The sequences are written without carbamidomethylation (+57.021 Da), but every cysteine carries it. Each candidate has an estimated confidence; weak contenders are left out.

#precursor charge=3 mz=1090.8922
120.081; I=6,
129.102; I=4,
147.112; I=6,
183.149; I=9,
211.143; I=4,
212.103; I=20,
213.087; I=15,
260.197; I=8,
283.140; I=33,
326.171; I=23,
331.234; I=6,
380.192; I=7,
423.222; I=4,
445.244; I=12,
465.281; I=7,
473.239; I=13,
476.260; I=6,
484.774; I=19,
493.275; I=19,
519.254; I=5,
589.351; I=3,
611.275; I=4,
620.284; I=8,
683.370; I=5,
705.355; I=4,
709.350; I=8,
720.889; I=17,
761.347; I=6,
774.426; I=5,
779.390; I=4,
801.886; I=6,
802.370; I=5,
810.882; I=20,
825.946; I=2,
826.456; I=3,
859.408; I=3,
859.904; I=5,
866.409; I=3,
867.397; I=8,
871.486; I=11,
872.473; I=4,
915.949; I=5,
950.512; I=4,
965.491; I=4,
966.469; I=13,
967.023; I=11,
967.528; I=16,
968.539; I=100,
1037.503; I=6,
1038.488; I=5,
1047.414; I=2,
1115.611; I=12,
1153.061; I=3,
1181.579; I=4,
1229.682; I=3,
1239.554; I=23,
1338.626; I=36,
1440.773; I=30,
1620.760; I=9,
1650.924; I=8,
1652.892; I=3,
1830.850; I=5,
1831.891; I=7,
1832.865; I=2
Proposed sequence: SRTSSGGSFVASDVPNAPIPDLFPPGQITDLK
Match confidence: confident, 99%
Could also be: none close
Calculated mass: 3269.6568 Da
Bond coverage: 16 of 31
Protein: Calcium-activated chloride channel regulator 1 (CLCA1, A8K7I4)
Species: Homo sapiens
Precursor neutral mass: 3269.655 Da
Order not shown by the fragments: S1-S5, G6-F9, S12-D13, P15-A17, P20-L22, G26-Q27, I28-D30
Ions assigned:
120.081; I=6 "imm(F)",
129.102; I=4 "y1-H2O+",
147.112; I=6 "y1+",
183.149; I=9 "internal PI-CO",
211.143; I=4 "internal PI",
212.103; I=20 "internal PN",
213.087; I=15 "internal PD",
260.197; I=8 "y2+",
283.140; I=33 "internal PNA",
326.171; I=23 "internal IPD",
331.234; I=6 "unassigned",
380.192; I=7 "internal PNAP",
423.222; I=4 "internal PIPD",
445.244; I=12 "unassigned",
465.281; I=7 "unassigned",
473.239; I=13 "internal PDLF",
476.260; I=6 "y9-NH3++",
484.774; I=19 "y9++",
493.275; I=19 "internal PNAPI",
519.254; I=5 "b5+",
589.351; I=3 "y5+",
611.275; I=4 "b13-H2O++",
620.284; I=8 "b13++",
683.370; I=5 "internal PIPDLF",
705.355; I=4 "unassigned",
709.350; I=8 "unassigned",
720.889; I=17 "y13++",
761.347; I=6 "unassigned",
774.426; I=5 "y7+",
779.390; I=4 "unassigned",
801.886; I=6 "b17-H2O++",
802.370; I=5 "b17-NH3++",
810.882; I=20 "b17++",
825.946; I=2 "unassigned",
826.456; I=3 "unassigned",
859.408; I=3 "b18++",
859.904; I=5 "b18++ 13C",
866.409; I=3 "unassigned",
867.397; I=8 "b9+",
871.486; I=11 "y8+",
872.473; I=4 "unassigned",
915.949; I=5 "b19++",
950.512; I=4 "unassigned",
965.491; I=4 "unassigned",
966.469; I=13 "b10+",
967.023; I=11 "y18++",
967.528; I=16 "y18++ 13C",
968.539; I=100 "y9+",
1037.503; I=6 "b11+",
1038.488; I=5 "unassigned",
1047.414; I=2 "unassigned",
1115.611; I=12 "y10+",
1153.061; I=3 "unassigned",
1181.579; I=4 "unassigned",
1229.682; I=3 "unassigned",
1239.554; I=23 "b13+",
1338.626; I=36 "b14+",
1440.773; I=30 "y13+",
1620.760; I=9 "b17+",
1650.924; I=8 "y15+",
1652.892; I=3 "unassigned",
1830.850; I=5 "unassigned",
1831.891; I=7 "unassigned",
1832.865; I=2 "unassigned"

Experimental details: The sample was prepared from Homo sapiens. Frag. method: HCD.